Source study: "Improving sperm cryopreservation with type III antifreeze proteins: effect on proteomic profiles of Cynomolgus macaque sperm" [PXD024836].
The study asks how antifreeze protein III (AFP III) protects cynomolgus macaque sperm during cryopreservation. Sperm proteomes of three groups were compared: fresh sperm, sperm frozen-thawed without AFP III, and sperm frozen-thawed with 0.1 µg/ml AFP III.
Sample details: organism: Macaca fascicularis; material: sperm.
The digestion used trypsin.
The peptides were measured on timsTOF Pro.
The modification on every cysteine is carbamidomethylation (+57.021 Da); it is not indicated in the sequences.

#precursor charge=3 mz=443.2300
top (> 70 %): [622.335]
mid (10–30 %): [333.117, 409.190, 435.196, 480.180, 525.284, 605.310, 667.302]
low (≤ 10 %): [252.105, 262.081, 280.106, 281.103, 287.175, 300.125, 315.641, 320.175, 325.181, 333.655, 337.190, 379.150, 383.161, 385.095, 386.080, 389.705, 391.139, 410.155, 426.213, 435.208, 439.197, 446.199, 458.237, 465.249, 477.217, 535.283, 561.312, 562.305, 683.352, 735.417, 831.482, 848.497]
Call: FCTALLPVNHR (firm, 99%)
PTMs: only the fixed ones
Formula: C59H94N18O15S
Bond coverage: 5 of 10
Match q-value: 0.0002
Precursor neutral mass: 1326.668 Da
Peak labels:
ion	m/z
y5+	622.335
y5-NH3+	605.310
internal CTA	333.117
y4+	525.284
y3-NH3+	409.190
b4+	480.180
b3-H2O+	391.139
y3+	426.213
y6+	735.417
y7-NH3+	831.482
internal NH	252.105
a2+	280.106
internal CTAL	446.199
y7+	848.497
internal CT	262.081